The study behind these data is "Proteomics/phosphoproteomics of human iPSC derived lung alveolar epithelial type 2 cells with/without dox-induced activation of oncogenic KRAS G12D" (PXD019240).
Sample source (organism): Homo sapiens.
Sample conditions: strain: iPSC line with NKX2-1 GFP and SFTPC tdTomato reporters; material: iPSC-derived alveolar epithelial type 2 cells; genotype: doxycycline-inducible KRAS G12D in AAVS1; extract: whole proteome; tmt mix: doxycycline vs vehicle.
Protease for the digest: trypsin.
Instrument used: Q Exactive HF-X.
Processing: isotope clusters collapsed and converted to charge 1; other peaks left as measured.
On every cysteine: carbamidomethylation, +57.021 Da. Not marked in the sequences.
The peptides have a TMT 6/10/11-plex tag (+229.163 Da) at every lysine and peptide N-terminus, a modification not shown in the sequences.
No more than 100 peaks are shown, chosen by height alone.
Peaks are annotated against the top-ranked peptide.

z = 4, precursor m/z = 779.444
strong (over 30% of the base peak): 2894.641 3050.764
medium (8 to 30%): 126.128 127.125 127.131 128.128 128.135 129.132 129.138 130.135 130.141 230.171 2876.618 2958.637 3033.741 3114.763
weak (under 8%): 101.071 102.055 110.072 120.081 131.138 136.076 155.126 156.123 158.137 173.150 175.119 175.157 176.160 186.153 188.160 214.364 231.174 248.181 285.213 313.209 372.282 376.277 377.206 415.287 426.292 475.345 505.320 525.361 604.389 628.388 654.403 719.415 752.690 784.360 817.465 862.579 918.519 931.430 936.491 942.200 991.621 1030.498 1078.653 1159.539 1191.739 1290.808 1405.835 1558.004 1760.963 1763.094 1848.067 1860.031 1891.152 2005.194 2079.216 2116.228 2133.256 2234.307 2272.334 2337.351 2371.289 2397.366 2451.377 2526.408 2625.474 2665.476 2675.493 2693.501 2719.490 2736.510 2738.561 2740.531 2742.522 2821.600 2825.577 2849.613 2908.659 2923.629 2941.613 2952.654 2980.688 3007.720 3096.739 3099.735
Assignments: Imm-Q = 101.071, Imm-E = 102.055, reporter = 126.128, reporter = 127.125, reporter = 127.131, reporter = 128.128, reporter = 128.135, reporter = 129.132, reporter = 129.138, reporter = 130.135, reporter = 130.141, reporter = 131.138, Imm-Y = 136.076, whole tag = 230.171, whole tag M+1 = 231.174, y1 = 376.277, b1 = 377.206, b2-CH4SO = 426.292, y2 = 505.320, b3-CH4SO = 525.361, b4-CH4SO = 654.403, b5-CH4SO = 817.465, y3 = 862.579, b6-CH4SO = 918.519, y4 = 991.621, y5 = 1078.653, y6 = 1191.739, y7 = 1290.808, y8 = 1405.835, b11-CH4SO = 1760.963, y9 = 1763.094, b12-CH4SO = 1860.031, y10 = 1891.152, y11 = 2005.194, y12-NH3 = 2116.228, y12 = 2133.256, y13 = 2234.307, y14 = 2397.366, y15 = 2526.408, y16 = 2625.474, b17-CH4SO = 2675.493, y17 = 2738.561, precursor = 3114.763
ID: M[Oxidation]LVEYTQNQKDVLSEKEK
Conf.: 0.99
Modified residues: oxidation on M1
Elemental formula: C126[13C]16H236N28[15N]4O42S
Share of listed intensity explained: 50%
Cleavages seen: 17 of 17
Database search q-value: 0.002
Protein match: Regulation of nuclear pre-mRNA domain-containing protein 1B (RPRD1B, Q9NQG5)
Residues: 257-274
Species: Homo sapiens
Observed mass: 3113.747 Da
Residues whose order the peaks leave open: none